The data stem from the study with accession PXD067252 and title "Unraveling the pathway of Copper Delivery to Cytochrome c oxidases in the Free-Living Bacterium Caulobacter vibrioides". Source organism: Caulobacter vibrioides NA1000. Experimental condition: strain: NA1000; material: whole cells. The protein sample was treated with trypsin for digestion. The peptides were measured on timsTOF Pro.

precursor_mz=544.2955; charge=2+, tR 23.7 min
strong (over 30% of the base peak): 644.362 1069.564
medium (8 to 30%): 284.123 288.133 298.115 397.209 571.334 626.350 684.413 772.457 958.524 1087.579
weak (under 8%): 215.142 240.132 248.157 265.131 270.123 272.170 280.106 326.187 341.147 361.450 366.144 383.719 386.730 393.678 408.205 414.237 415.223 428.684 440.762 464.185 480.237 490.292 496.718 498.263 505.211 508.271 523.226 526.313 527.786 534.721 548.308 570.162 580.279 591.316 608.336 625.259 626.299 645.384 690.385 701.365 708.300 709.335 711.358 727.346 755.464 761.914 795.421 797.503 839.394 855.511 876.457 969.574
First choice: EWKPGELTK
Assignment confidence: 0.99
Molecular formula: C50H78N12O15 | Monoisotopic mass: 1086.5710 Da | Mass error: +5.0 ppm | Explained intensity: 54% | Stretches of unproven order: P4-G5, T8-K9
Assigned peaks: 644.36 is y6; 772.46 is y7; 397.21 is internal-PGEL; 1087.58 is precursor; 288.13 is a2; 284.12 is internal-PGE; 958.52 is y8; 626.35 is y6-H2O; 298.12 is b2-H2O; 248.16 is y2; 709.34 is b6-H2O; 580.28 is b5-H2O; 490.29 is y4; 386.73 is y7++; 727.35 is b6